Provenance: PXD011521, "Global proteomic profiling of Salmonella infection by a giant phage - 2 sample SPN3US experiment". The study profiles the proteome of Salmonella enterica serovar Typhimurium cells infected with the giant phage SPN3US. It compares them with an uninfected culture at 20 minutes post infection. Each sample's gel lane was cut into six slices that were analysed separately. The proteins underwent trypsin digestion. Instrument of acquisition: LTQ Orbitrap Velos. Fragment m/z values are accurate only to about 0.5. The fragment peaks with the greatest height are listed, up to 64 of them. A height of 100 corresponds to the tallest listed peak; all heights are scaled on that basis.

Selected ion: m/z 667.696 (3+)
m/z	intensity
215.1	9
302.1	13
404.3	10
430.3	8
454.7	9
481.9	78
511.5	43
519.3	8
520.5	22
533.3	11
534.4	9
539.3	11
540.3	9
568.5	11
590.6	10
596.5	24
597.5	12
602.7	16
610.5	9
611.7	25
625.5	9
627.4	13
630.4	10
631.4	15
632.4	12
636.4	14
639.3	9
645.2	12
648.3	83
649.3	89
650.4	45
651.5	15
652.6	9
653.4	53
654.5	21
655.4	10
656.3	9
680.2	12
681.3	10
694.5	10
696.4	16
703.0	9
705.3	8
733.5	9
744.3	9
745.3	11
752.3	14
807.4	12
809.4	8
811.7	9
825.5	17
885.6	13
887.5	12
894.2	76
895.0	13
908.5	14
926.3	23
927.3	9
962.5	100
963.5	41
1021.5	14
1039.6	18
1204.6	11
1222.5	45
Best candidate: ITPLTAVETLPLVNC[Carbamidomethyl]FGR
Chance of being right: 99%
Next best: none close
Mods: carbamidomethylation on C15
Theoretical neutral mass: 2000.0765 Da
Bond coverage: 7 of 17
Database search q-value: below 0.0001
Observed mass: 2000.066 Da
Fragment annotation: b2 = 215.1, b9-H2O^2+ = 454.7, y8^2+ = 481.9, b10-H2O^2+ = 511.5, b10^2+ = 520.5, y4 = 539.3, b12^2+ = 625.5, y11^2+ or y5 = 653.4, b7 = 696.4, y12^2+ = 703.0, y6 = 752.3, b8-H2O = 807.4, b8 = 825.5, y16^2+ = 894.2, b9-H2O = 908.5, y8 = 962.5, y8 isotope = 963.5, b10 = 1039.6